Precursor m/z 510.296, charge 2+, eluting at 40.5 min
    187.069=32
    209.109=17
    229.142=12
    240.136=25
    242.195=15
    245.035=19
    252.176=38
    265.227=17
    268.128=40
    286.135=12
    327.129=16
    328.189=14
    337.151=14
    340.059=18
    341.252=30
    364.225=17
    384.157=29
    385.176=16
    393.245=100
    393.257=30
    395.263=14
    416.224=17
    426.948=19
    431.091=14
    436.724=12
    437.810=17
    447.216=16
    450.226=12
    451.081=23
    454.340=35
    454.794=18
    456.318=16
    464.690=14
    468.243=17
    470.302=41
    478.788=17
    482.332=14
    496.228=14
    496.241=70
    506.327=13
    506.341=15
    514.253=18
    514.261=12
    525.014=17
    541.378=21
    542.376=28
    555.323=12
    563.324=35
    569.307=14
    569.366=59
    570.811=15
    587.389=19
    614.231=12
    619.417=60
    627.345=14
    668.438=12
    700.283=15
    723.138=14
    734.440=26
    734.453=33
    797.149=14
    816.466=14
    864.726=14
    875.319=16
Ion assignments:
y(3): 393.25
y(4): 506.33
y(5): 619.42
y(6): 734.44
b(2): 187.07
b(3): 286.14
b(5): 514.25
b(6): 627.35
y(7)-NH3: 816.47
b(3)-H2O: 268.13
b(5)-H2O: 496.24
int IKV: 341.25
Potential peptides: {"EGVDLIKVF": "good, 95%"}
Chemical formula: C48H78N10O14
Calculated mass: 1018.5699 Da
Intensity explained: 30%
Backbone bonds with an ion: 5 of 8
Taxon: Mus musculus
Precursor neutral mass: 1018.577 Da

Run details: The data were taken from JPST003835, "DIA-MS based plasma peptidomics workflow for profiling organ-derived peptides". The sample was obtained from Mus musculus. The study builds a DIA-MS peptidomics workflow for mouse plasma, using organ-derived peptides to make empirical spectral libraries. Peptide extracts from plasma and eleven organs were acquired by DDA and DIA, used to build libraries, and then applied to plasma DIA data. Sample details: material: plasma; extract: endogenous peptide extract. No protease step here; the peptides were measured undigested. The spectra were recorded on timsTOF HT.